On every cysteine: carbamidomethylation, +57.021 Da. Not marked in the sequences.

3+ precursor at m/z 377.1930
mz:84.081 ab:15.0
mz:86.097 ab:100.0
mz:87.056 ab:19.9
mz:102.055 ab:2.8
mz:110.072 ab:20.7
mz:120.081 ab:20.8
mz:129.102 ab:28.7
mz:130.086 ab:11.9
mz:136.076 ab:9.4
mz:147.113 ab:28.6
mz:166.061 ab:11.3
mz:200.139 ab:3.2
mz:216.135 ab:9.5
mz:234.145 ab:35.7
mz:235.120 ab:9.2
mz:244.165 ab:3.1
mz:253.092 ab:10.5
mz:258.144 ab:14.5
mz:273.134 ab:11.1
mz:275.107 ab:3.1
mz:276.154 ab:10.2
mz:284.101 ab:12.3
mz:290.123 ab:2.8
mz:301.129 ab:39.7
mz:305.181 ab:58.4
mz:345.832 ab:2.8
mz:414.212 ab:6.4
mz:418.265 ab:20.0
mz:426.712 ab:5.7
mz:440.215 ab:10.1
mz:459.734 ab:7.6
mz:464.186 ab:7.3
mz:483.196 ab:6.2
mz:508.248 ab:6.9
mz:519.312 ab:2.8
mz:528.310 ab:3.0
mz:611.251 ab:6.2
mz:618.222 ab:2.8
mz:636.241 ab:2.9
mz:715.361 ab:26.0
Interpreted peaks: 147.113: y(1) +K, 234.145: y(2) +S, 305.181: y(3) +A, 418.265: y(4) +I, 519.312: y(5) +T, 459.734: y(8)^2 +HDF, 464.186: b(4), 611.251: b(5) +F, 129.102: y(1)-H2O, 130.086: y(1)-NH3, 216.135: y(2)-H2O, 87.056: a(1), 235.120: int PH, 253.092: int HD, 84.081: imm. K-NH3, 86.097: imm. L/I, 110.072: imm. H, 120.081: imm. F
Candidates:
1) NPHDFTIASK (0.99)
Mods: none
Elemental formula: C50H76N14O16
Calculated mass: 1128.5564 Da
Matched intensity: 68%
Cleavages seen: 7 of 9
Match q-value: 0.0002
Protein: Apolipophorin (PSYICH_LOCUS3168, A0A9P0CET2)
Order not shown by the fragments: N1-P2, H3-D4

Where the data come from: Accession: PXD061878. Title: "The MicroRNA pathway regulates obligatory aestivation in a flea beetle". Biological source: Psylliodes chrysocephalus. Digestion of the proteins employed trypsin. MS instrument: Q Exactive | fragmentation: HCD.